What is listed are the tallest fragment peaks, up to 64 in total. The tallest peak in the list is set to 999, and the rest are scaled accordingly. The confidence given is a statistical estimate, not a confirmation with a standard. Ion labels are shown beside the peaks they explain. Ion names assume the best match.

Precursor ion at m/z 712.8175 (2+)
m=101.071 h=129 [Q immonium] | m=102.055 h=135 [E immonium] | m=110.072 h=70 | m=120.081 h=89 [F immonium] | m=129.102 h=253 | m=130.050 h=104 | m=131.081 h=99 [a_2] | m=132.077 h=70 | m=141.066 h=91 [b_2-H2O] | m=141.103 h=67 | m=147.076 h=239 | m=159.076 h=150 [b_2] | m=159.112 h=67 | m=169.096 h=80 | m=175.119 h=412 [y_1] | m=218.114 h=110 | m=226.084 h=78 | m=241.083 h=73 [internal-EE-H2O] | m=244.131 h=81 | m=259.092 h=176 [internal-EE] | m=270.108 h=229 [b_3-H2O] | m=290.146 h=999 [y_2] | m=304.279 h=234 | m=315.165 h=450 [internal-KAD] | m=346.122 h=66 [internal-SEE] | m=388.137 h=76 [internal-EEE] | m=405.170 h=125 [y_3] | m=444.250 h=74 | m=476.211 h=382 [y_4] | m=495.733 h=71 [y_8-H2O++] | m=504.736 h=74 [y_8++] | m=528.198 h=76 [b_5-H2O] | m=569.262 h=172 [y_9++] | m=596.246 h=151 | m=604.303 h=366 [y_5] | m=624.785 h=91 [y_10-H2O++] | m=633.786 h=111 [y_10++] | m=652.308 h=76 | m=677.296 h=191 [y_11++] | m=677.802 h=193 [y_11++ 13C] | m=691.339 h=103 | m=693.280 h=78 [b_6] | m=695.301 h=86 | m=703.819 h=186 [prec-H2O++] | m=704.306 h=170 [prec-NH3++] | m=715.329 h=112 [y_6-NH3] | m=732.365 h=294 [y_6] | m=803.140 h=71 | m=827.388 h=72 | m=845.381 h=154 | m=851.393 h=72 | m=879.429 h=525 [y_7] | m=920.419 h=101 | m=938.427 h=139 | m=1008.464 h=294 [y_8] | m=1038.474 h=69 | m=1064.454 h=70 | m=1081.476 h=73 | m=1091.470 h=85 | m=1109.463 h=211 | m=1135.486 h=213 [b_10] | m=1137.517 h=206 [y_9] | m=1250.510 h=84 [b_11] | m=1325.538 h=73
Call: ASEEEFQKADDR (secure)
Molecular formula: C58H89N17O25
Mass error: -0.8 ppm
Bonds covered: 11 of 11
From protein: RNA recognition motif-containing protein (TGGT1_236540, S7URE6)
Protein positions: 129-140
Species: Toxoplasma gondii
Neutral mass: 1423.620 Da

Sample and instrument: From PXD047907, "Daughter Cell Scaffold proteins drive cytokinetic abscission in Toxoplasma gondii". The sample is from Toxoplasma gondii GT1. Experimental condition: material: tachyzoites. Protease: trypsin. Instrument used: Q Exactive.